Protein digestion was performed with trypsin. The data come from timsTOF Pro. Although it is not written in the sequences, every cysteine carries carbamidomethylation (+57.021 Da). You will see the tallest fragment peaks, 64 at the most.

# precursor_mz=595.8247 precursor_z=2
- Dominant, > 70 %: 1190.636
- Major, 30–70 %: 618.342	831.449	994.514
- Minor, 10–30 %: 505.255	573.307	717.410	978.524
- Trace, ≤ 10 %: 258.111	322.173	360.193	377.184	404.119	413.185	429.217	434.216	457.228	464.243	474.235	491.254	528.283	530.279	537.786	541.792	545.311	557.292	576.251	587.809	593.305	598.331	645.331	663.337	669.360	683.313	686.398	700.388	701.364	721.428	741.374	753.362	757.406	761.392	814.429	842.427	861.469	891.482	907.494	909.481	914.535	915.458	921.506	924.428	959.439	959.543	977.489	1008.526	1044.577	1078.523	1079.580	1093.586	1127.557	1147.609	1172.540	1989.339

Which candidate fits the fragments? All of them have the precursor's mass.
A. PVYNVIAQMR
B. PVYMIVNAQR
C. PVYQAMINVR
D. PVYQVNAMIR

Choice A, PVYNVIAQMR. Matched b and y ion counts: 11 for A, 4 for B, 4 for C and 5 for D.

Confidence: confident
Marked peaks: {"360.193": "b3+", "377.184": "internal-VYN", "434.216": "y3+", "474.235": "b4+", "505.255": "y4+", "545.311": "a5+", "573.307": "b5+", "618.342": "y5+", "669.360": "b6-NH3+", "686.398": "b6+", "700.388": "y6-NH3+", "717.410": "y6+", "814.429": "y7-NH3+", "831.449": "y7+", "977.489": "y8-NH3+", "994.514": "y8+", "1093.586": "y9+", "1190.636": "precursor+"}